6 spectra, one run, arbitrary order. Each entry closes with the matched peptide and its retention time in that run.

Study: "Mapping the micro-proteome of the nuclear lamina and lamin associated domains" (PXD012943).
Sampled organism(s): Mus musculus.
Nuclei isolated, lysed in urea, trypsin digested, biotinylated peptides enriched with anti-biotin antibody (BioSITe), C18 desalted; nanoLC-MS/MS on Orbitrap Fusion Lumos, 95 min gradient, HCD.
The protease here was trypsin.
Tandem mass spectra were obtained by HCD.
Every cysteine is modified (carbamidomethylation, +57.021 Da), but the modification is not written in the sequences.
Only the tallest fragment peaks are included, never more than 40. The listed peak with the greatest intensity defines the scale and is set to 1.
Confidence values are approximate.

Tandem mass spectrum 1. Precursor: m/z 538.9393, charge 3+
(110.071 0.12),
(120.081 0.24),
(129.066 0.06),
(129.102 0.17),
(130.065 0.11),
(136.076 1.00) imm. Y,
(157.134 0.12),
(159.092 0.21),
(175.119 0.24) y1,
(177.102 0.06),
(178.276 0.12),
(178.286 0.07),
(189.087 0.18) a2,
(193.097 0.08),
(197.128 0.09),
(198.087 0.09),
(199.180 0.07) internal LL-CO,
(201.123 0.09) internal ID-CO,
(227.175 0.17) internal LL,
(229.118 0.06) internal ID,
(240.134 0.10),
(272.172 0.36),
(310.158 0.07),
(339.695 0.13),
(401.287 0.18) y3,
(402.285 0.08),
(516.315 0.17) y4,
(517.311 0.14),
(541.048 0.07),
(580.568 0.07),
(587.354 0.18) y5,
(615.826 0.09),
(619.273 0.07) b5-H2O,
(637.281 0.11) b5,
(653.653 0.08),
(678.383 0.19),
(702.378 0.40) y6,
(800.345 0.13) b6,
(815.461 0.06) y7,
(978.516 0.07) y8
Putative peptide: SEEKYYIDADLLR (very strong, 99%)
RT: 72.4 min

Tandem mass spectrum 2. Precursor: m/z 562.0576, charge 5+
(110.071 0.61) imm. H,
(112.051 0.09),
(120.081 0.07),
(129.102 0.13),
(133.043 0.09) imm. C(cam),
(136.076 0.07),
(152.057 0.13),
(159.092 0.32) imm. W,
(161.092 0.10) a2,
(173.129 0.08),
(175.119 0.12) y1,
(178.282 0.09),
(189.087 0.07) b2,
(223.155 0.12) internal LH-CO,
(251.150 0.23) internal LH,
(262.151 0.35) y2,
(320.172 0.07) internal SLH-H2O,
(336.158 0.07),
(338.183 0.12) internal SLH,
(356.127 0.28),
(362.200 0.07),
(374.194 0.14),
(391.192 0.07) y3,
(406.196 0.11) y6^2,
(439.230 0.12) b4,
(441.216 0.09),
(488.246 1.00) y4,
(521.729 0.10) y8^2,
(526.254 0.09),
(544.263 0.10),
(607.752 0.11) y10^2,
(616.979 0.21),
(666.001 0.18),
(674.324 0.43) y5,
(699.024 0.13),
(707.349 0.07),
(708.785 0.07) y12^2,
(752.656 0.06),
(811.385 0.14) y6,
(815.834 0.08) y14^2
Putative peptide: TSLHLSANSHKVDSDGDACHWPESR (very strong, 99%)
RT: 47.5 min

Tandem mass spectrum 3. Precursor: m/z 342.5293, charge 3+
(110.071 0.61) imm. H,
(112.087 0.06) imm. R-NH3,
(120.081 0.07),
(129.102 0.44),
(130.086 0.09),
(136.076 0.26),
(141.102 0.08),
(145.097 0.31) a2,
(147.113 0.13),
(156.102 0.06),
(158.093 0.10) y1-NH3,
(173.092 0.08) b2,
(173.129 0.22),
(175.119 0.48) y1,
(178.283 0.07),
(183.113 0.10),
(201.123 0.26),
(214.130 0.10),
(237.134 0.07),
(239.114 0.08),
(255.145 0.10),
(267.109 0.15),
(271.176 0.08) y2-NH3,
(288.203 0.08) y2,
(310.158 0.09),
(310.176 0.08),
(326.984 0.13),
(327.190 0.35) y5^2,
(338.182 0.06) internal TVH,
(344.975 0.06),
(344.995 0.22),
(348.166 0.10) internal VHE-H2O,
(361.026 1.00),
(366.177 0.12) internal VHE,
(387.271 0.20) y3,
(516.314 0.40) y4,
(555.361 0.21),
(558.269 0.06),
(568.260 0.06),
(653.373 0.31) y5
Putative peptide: TATVHEVIR (very strong, 99%)
RT: 36.1 min

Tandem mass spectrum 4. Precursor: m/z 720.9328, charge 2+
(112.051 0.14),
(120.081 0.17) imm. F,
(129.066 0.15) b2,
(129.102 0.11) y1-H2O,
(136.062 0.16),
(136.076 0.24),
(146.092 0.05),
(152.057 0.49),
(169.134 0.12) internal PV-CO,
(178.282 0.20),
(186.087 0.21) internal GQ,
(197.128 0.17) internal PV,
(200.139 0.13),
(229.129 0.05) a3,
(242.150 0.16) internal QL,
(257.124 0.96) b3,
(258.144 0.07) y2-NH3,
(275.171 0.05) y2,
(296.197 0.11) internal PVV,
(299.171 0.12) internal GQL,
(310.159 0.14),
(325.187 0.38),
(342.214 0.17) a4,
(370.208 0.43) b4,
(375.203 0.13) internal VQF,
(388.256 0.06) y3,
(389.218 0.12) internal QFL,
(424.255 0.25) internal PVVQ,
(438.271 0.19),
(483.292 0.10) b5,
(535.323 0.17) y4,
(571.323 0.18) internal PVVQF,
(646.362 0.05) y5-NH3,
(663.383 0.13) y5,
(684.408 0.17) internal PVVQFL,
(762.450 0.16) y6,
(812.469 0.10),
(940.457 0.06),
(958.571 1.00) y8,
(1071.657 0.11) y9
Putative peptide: AGQLLPVVQFLQK (very strong, 99%)
RT: 101.2 min

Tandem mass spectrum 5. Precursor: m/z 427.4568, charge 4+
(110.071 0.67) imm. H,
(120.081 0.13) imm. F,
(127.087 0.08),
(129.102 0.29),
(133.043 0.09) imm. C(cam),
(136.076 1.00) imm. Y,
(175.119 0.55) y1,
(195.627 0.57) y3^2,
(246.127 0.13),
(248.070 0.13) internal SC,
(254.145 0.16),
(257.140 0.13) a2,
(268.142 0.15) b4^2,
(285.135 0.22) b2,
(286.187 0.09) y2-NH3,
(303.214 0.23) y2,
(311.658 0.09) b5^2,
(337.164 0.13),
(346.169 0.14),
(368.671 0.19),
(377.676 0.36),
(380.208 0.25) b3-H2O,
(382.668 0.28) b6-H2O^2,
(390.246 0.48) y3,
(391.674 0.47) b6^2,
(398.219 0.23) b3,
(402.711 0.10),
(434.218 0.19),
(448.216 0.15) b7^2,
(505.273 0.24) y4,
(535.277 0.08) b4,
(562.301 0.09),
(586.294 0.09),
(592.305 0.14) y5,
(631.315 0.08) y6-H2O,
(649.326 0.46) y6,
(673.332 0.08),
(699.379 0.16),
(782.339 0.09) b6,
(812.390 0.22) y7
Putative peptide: HFIHSCLYGSDSKR (very strong, 99%)
RT: 39.9 min

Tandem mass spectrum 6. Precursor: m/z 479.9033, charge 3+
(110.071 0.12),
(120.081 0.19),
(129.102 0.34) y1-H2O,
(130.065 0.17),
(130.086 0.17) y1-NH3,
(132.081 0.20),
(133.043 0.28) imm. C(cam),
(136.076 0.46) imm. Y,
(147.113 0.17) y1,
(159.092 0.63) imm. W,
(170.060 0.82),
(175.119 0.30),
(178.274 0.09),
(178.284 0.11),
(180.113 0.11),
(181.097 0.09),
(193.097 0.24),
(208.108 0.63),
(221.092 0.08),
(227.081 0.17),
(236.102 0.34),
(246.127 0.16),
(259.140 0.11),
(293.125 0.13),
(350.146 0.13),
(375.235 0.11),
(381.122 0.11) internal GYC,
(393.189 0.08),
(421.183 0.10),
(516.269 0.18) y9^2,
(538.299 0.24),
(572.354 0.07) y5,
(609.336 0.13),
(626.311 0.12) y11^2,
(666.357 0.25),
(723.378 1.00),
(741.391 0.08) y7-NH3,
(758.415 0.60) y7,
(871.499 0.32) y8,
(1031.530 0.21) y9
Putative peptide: WGYCLGERPTAK (very strong, 99%)
RT: 58.0 min